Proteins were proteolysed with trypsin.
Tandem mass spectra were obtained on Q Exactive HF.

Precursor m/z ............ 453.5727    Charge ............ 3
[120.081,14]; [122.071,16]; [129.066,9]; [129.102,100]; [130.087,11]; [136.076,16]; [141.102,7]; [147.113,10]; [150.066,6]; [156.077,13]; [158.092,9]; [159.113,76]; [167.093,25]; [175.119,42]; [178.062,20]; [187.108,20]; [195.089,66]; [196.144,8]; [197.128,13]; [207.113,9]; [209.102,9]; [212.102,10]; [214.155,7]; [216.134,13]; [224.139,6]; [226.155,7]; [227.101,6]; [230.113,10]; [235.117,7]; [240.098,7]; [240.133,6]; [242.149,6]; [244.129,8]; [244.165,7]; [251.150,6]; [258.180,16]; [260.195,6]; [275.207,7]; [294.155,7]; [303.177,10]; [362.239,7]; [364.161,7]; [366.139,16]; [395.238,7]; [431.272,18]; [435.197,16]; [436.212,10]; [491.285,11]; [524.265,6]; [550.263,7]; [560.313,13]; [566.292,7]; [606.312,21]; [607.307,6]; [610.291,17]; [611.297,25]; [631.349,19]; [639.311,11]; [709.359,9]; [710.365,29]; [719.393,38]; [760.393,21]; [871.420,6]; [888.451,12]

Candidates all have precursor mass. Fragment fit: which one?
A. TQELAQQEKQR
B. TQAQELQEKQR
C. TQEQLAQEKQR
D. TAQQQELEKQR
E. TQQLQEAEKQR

Answer: E, TQQLQEAEKQR. Compare the matched b and y ions: 5 for A, 5 for B, 5 for C, 4 for D and 8 for E.

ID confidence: 99%
Peak labels: {"158.092": "y1-17", "175.119": "y1", "212.102": "b2-18", "230.113": "b2", "303.177": "y2", "431.272": "y3", "436.212": "y7-17(2+)", "560.313": "y4", "631.349": "y5", "760.393": "y6", "871.420": "y7-17", "888.451": "y7"}